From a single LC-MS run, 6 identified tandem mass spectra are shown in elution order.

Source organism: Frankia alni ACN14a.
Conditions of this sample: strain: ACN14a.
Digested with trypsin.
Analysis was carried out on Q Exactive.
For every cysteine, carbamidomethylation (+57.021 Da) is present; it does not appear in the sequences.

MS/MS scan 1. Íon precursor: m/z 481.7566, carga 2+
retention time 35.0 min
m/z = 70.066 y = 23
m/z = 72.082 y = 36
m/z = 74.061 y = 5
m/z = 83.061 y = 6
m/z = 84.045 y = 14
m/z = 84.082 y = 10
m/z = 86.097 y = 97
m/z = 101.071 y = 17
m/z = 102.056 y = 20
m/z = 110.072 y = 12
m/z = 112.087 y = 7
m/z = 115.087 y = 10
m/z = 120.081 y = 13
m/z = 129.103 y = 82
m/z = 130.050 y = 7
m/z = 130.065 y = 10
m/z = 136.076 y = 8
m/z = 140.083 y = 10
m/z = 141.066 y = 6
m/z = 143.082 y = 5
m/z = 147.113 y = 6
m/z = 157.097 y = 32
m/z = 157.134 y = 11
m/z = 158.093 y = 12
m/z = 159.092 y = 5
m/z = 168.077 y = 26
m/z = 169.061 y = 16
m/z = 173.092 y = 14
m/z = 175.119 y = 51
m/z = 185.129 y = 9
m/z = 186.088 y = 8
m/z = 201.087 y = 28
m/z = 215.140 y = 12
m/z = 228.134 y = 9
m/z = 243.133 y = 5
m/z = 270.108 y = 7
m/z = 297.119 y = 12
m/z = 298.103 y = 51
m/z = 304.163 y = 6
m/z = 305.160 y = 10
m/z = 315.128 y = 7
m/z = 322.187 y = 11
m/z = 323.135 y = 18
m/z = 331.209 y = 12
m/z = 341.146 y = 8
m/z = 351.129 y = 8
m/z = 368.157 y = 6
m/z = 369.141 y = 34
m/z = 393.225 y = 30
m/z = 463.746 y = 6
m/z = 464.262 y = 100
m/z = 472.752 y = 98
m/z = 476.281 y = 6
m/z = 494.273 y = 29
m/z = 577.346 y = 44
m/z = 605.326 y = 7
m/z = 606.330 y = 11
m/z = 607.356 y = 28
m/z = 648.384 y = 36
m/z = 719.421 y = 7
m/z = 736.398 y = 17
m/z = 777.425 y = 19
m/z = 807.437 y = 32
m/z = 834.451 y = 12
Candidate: QGEALAAFR (confidence 0.99)
Modified residues: none
Matched intensity: 63%
Peak labels:
175.119 y1
322.187 y2
393.225 y3
464.262 y4
577.346 y5
648.384 y6
777.425 y7
834.451 y8
186.088 b2
315.128 b3
305.160 y2-NH3
168.077 b2-H2O
169.061 b2-NH3
297.119 b3-H2O
298.103 b3-NH3
368.157 b4-H2O
369.141 b4-NH3
101.071 a1
158.093 a2
472.752 precursor-H2O 2+
115.087 internal AA-CO
143.082 internal AA
157.134 internal AL-CO
173.092 internal EA-CO
185.129 internal AL
201.087 internal EA
84.045 Imm-E-H2O
86.097 Imm-L/I
102.056 Imm-E
112.087 Imm-R-NH3
120.081 Imm-F
Likely interfering peptide: GVAEIYGVR/2 at m/z 482.27, with b2 157.097, b3 228.134, y3 331.209, y4 494.273, y5 607.356, y6 736.398, y7 807.437

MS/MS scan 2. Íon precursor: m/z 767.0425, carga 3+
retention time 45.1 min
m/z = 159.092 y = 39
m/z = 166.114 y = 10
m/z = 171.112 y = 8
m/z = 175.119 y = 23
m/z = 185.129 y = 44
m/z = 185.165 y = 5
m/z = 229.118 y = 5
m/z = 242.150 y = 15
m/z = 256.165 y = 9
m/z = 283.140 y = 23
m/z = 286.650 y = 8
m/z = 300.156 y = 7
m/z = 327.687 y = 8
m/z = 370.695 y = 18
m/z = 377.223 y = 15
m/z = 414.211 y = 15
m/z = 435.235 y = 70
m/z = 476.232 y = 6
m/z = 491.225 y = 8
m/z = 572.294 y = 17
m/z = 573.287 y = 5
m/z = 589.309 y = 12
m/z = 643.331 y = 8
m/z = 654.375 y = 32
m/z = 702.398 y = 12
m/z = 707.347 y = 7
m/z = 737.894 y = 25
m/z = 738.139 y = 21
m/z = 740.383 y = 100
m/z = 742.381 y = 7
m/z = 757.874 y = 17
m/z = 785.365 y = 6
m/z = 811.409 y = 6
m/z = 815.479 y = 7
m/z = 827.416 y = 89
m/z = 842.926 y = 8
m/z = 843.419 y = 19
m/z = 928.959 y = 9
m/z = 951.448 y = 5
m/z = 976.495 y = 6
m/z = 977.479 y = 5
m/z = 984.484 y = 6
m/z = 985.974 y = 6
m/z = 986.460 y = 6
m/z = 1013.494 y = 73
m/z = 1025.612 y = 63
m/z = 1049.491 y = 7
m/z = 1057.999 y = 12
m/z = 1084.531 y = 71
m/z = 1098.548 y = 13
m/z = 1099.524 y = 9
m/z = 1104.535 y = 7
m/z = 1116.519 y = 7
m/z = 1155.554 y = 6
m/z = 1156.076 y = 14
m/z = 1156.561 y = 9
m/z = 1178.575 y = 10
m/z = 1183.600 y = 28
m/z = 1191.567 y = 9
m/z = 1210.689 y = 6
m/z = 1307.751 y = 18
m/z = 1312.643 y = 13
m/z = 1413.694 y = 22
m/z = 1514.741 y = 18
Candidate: ALGSNGDGLTTEVAWSPAHPYR (confidence 0.99)
Modified residues: none
Matched intensity: 63%
Peak labels:
175.119 y1
435.235 y3
572.294 y4
286.650 y4 2+
643.331 y5
740.383 y6
370.695 y6 2+
827.416 y7
414.211 y7 2+
1013.494 y8
1084.531 y9
1183.600 y10
1312.643 y11
1413.694 y12
707.347 y12 2+
1514.741 y13
757.874 y13 2+
842.926 y15 2+
985.974 y18 2+
1057.999 y20 2+
185.129 b2
242.150 b3
1116.519 b12
1049.491 y20-NH3 2+
171.112 internal LG
229.118 internal EV
300.156 internal EVA
159.092 Imm-W

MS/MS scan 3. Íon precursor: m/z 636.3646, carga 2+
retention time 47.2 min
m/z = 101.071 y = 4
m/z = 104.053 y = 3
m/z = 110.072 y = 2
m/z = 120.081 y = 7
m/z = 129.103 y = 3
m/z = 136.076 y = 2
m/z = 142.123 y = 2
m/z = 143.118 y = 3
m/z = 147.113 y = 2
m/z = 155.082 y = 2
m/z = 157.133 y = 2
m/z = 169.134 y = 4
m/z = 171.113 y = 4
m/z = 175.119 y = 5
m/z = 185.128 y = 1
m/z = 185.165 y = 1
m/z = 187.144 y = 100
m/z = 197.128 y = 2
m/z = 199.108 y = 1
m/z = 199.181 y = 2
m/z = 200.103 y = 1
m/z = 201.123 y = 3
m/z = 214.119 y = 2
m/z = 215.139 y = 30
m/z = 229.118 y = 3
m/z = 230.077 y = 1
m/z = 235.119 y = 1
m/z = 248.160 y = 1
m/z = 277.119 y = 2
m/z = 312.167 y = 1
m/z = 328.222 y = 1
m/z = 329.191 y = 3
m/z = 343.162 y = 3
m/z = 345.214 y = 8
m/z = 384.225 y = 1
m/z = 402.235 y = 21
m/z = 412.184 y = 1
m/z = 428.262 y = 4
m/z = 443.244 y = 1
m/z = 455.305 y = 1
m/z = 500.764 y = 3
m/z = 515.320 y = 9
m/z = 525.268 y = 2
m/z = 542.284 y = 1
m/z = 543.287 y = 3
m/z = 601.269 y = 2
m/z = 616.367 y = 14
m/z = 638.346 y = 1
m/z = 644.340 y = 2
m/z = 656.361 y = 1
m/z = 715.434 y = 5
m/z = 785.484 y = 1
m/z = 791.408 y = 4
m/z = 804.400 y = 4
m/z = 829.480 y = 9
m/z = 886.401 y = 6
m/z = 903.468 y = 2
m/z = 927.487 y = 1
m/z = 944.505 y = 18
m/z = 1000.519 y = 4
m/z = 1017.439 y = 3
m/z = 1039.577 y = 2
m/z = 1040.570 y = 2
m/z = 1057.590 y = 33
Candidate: TILDNVTLGPTK (confidence 0.99)
Modified residues: none
Matched intensity: 77%
Peak labels:
147.113 y1
248.160 y2
345.214 y3
402.235 y4
515.320 y5
616.367 y6
715.434 y7
829.480 y8
944.505 y9
1057.590 y10
215.139 b2
328.222 b3
656.361 b6
129.103 y1-H2O
384.225 y4-H2O
927.487 y9-NH3
1039.577 y10-H2O
1040.570 y10-NH3
197.128 b2-H2O
638.346 b6-H2O
187.144 a2
143.118 internal LG-CO
155.082 internal GP
171.113 internal LG
199.108 internal PT
201.123 internal VT
214.119 internal NV
229.118 internal LD
230.077 internal DN
343.162 internal LDN
Likely interfering peptide: RTNDNVADMVFTDVPGR/3 at m/z 636.31, with y1 175.119, y3 329.191, y4 428.262, y5 543.287, b5 601.269, y6 644.340, y7 791.408, b8 886.401, b9 1017.439

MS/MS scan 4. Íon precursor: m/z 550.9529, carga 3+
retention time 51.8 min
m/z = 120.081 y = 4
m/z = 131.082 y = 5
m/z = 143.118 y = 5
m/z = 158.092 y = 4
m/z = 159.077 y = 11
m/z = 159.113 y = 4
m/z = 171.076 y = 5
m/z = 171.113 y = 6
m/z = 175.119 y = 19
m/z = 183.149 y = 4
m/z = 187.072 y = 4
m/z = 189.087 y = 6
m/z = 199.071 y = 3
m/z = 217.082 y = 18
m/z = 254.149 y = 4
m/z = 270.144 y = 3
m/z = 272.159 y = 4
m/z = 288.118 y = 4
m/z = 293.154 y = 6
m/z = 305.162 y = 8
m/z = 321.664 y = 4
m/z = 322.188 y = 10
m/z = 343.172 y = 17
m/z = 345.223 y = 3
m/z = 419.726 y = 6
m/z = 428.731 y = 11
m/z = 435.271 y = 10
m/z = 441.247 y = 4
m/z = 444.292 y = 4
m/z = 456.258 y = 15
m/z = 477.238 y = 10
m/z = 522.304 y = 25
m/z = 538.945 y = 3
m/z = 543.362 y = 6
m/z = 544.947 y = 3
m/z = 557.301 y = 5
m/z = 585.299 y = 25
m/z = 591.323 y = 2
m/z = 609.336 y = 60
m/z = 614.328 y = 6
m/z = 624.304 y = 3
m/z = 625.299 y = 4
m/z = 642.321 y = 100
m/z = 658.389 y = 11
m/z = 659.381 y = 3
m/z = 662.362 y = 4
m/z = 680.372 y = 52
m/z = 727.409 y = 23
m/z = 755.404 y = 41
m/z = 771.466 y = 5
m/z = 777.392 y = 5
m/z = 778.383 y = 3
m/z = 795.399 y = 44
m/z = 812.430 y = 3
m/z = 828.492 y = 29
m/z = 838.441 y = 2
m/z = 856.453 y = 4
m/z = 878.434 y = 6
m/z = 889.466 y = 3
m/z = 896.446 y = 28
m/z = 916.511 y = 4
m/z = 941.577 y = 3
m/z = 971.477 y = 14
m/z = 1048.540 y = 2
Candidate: RADIEGLTDASSLFR (confidence 0.99)
Modified residues: none
Matched intensity: 87%
Peak labels:
175.119 y1
322.188 y2
435.271 y3
522.304 y4
609.336 y5
680.372 y6
795.399 y7
896.446 y8
343.172 b3
456.258 b4
585.299 b5
293.154 b5 2+
642.321 b6
321.664 b6 2+
755.404 b7
856.453 b8
428.731 b8 2+
971.477 b9
158.092 y1-NH3
305.162 y2-NH3
591.323 y5-H2O
662.362 y6-H2O
777.392 y7-H2O
878.434 y8-H2O
1048.540 y10-H2O
624.304 b6-H2O
625.299 b6-NH3
838.441 b8-H2O
419.726 b8-H2O 2+
477.238 b9-H2O 2+
557.301 a5
614.328 a6
727.409 a7
544.947 precursor-H2O 3+
131.082 internal AS-CO
143.118 internal GL-CO
159.077 internal AS
171.113 internal GL
187.072 internal AD
189.087 internal TD-CO
199.071 internal TD-H2O
217.082 internal TD
254.149 internal GLT-H2O
272.159 internal GLT
288.118 internal TDA
120.081 Imm-F

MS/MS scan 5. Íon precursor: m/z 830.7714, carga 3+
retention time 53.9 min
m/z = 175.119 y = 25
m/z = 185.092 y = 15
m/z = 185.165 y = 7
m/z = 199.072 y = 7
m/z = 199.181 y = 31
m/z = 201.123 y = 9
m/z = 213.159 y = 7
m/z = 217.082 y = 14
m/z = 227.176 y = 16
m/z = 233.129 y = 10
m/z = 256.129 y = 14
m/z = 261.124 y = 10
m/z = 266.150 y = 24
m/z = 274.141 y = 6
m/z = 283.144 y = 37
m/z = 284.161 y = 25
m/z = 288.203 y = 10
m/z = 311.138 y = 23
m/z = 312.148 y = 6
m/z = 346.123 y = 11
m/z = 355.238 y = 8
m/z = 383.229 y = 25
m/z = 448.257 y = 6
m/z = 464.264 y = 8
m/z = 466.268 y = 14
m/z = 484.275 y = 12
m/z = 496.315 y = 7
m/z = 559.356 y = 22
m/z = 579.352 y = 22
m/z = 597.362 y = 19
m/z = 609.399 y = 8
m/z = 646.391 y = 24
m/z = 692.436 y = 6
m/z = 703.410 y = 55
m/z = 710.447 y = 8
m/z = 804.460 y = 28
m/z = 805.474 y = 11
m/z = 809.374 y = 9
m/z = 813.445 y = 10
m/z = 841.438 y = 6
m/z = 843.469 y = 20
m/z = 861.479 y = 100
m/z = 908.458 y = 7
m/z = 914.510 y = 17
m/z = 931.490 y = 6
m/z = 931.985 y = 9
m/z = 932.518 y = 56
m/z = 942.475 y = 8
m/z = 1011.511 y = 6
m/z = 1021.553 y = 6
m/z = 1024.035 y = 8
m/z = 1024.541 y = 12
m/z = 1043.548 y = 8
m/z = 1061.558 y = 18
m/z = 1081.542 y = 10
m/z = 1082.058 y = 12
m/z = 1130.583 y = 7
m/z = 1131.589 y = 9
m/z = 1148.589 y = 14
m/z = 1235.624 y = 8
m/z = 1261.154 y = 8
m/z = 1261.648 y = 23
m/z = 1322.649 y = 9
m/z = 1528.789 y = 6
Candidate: ILPSVVTISEESSSEAGTGSGTIIR (confidence 0.99)
Modified residues: none
Matched intensity: 66%
Peak labels:
175.119 y1
288.203 y2
559.356 y5
646.391 y6
703.410 y7
804.460 y8
861.479 y9
932.518 y10
1061.558 y11
1148.589 y12
1235.624 y13
1322.649 y14
227.176 b2
609.399 b6
710.447 b7
843.469 y9-H2O
914.510 y10-H2O
1043.548 y11-H2O
1130.583 y12-H2O
692.436 b7-H2O
199.181 a2
185.092 internal PS
199.072 internal SE-H2O
201.123 internal VT
217.082 internal SE
266.150 internal PSV-H2O
284.161 internal PSV
346.123 internal SEE
383.229 internal PSVV
484.275 internal PSVVT
597.362 internal PSVVTI
1131.589 y12-H2O isotope

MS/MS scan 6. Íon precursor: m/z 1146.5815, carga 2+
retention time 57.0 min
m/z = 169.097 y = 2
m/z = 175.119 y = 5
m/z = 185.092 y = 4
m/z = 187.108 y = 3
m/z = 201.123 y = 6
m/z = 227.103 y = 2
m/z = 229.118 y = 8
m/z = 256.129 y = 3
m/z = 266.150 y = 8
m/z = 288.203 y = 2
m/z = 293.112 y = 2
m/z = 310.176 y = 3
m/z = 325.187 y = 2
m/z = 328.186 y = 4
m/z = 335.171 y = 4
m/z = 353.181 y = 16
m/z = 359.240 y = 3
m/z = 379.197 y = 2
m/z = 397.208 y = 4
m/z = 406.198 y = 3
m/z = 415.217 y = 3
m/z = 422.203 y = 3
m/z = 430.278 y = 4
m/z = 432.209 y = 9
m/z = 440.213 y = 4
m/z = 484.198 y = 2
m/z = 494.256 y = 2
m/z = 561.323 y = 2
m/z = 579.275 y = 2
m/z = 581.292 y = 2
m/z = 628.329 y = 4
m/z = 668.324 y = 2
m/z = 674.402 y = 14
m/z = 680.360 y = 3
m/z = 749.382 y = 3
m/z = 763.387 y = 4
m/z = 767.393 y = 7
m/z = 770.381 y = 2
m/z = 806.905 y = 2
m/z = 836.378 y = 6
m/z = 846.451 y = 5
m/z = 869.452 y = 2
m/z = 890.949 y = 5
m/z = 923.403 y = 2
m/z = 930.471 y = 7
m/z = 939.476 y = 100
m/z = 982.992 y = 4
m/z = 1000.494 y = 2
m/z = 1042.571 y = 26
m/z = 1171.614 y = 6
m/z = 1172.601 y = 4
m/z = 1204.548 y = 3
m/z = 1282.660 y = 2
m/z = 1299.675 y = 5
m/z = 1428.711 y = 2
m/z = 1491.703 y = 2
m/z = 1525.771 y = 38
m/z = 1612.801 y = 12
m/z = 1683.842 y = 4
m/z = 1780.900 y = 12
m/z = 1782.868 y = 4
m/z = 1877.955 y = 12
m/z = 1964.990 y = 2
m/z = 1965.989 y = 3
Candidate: EVVSPPASPEQEPVGDLMAALR (confidence 0.99)
Modified residues: none
Matched intensity: 84%
Peak labels:
175.119 y1
288.203 y2
359.240 y3
430.278 y4
561.323 y5
674.402 y6
846.451 y8
1042.571 y10
1171.614 y11
1299.675 y12
1428.711 y13
1525.771 y14
763.387 y14 2+
1612.801 y15
806.905 y15 2+
1683.842 y16
1780.900 y17
890.949 y17 2+
1877.955 y18
939.476 y18 2+
1964.990 y19
982.992 y19 2+
229.118 b2
328.186 b3
415.217 b4
680.360 b7
767.393 b8
930.471 y18-H2O 2+
310.176 b3-H2O
397.208 b4-H2O
494.256 b5-H2O
749.382 b8-H2O
201.123 a2
169.097 internal PA
185.092 internal SP
187.108 internal VS
227.103 internal PE
256.129 internal PAS
266.150 internal PPA
353.181 internal SPPA
579.275 internal PPASPE
1965.989 y19 isotope